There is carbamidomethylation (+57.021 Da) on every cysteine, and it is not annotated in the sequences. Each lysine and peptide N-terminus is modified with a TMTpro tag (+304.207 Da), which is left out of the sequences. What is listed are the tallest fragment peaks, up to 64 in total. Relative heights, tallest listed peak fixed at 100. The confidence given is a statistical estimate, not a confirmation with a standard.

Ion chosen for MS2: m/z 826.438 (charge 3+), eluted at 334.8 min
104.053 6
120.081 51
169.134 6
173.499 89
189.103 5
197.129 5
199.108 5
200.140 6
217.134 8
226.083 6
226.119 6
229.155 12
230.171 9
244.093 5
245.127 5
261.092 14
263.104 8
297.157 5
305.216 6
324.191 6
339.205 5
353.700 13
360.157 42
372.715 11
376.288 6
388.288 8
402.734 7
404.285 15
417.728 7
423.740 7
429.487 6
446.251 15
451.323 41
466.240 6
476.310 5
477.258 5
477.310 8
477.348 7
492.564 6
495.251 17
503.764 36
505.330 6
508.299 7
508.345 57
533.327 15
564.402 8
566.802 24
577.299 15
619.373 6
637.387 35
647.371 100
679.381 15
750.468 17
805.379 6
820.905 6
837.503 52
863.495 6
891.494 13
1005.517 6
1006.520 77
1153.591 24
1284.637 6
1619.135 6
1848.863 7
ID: VENPFDFMENISLEGK
Conf.: confident
Close rivals: n/a
Modified residues: only the fixed ones; Bonds covered: 12 of 15; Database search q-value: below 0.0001; Protein match: Ribonucleoside-diphosphate reductase subunit M2 (Rrm2, P11157); Organism: Mus musculus; Measured neutral mass: 2476.292 Da
Assigned peaks: 104.053 = immonium M | 120.081 = immonium F | 217.134 = int PF-CO | 226.083 = int EN-H2O | 244.093 = int EN | 245.127 = int PF | 261.092 = int ME | 263.104 = int FD | 305.216 = whole tag | 360.157 = int PFD | 376.288 = a1 | 404.285 = b1 | 451.323 = y1 | 505.330 = a2 | 508.345 = y2 | 533.327 = b2 | 619.373 = a3 | 637.387 = y3 | 647.371 = b3 | 750.468 = y4 | 837.503 = y5 | 863.495 = a5 | 891.494 = b5 | 1006.520 = b6 | 1153.591 = b7 | 1284.637 = b8

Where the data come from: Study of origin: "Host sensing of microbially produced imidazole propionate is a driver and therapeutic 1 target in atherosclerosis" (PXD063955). Organism of origin: Mus musculus. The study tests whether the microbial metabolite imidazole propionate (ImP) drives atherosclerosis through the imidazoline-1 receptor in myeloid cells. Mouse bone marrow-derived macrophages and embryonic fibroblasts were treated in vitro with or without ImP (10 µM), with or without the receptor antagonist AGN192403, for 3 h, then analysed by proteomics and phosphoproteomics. The digestion used trypsin. Fragmentation was carried out by HCD, with Orbitrap Fusion as the instrument.